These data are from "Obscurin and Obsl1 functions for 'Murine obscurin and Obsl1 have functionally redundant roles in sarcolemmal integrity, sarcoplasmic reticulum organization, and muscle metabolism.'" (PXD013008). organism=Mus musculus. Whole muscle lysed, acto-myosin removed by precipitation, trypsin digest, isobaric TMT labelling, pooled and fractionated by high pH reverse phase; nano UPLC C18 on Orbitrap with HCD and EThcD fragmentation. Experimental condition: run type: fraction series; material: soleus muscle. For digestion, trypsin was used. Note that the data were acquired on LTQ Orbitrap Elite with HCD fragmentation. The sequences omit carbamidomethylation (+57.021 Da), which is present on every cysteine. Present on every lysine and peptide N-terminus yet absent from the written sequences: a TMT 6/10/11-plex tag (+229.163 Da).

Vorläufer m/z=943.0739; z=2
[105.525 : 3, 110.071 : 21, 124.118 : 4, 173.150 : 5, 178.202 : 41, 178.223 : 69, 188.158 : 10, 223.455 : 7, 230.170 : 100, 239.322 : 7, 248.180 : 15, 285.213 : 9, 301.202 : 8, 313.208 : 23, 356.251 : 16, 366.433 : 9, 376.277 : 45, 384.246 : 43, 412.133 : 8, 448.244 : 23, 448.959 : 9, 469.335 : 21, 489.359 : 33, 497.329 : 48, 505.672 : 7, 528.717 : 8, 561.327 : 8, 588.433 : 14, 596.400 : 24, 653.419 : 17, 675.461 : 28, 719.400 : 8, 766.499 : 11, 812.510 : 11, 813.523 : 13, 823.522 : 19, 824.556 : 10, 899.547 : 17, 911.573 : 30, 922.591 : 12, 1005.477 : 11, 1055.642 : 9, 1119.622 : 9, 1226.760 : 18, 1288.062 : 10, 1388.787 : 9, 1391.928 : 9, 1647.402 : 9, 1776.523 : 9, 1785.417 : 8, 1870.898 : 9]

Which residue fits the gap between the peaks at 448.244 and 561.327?
Delta = 113.083; match: leucine or isoleucine (L/I) (residue mass 113.084).

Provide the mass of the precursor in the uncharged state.
1884.133 Da, calculated as (m/z − 1.00728) × 2.

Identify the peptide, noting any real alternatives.
M(ox)ALVGLGVSHSVLK
Estimated probability: 0.99

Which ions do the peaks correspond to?
- imm(H), 110.071
- whole tag, 230.170
- y1, 376.277
- b2-CH4SO, 384.246
- b2, 448.244
- y2, 489.359
- b3-CH4SO, 497.329
- b3, 561.327
- y3, 588.433
- b4-CH4SO, 596.400
- b5-CH4SO, 653.419
- y4, 675.461
- b6-CH4SO, 766.499
- y5, 812.510
- b7-CH4SO, 823.522
- y6, 899.547
- b8-CH4SO, 922.591
- y8, 1055.642

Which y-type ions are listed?
y1, y2, y3, y4, y5, y6 and y8.

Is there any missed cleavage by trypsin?
Missed cleavages: none.

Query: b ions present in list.
b2 and b3.